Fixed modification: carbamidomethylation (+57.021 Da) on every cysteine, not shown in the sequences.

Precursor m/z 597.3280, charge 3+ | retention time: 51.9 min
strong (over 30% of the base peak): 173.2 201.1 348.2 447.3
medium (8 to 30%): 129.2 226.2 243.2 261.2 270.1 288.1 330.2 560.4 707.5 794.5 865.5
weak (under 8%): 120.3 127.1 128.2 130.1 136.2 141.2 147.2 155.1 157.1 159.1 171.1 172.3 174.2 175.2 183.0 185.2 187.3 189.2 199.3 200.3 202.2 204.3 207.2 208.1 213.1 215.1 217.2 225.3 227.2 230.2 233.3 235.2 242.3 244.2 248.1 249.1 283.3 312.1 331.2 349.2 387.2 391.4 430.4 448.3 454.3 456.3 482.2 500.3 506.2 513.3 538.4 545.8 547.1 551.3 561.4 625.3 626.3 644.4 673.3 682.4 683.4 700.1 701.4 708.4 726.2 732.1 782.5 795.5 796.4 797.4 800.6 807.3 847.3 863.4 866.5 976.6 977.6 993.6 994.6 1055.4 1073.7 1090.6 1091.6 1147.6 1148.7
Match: SLSLELGPQASFLVSNK (99%)
PTMs: none | Error: +0.0 ppm | Explained intensity: 57% | From protein: Outer membrane protein beta-barrel domain-containing protein (BB050_02377, A0AAC9D0F6) | Location: 111-127 | Measured neutral mass: 1788.962 Da | Order taken from the database: S1-L2, L4-L6
Fragment annotation:
- 129.2: y(1)-H2O+
- 147.2: y(1)+
- 173.2: a(2)+
- 201.1: b(2)+
- 243.2: y(2)-H2O+
- 261.2: y(2)+
- 270.1: b(3)-H2O+
- 288.1: b(3)+
- 330.2: y(3)-H2O+
- 348.2: y(3)+
- 447.3: y(4)+
- 448.3: y(4)+ isotope
- 545.8: y(10)++
- 560.4: y(5)+
- 561.4: y(5)+ isotope
- 682.4: b(7)-H2O+
- 707.5: y(6)+
- 708.4: y(6)+ isotope
- 794.5: y(7)+
- 865.5: y(8)+
- 866.5: y(8)+ isotope
- 993.6: y(9)+
- 1090.6: y(10)+
- 1091.6: y(10)+ isotope
- 1147.6: y(11)+

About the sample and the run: Taxonomy: Flavobacterium sp. 316. Experimental condition: strain: DSM2064 (UW101); treatment: phosphate deplete; dose: 50 µM KH2PO4; medium: Minimal A medium with glucose. Digested with trypsin. Data acquired on Orbitrap Fusion ETD. Fragment tolerance: 0.5 m/z.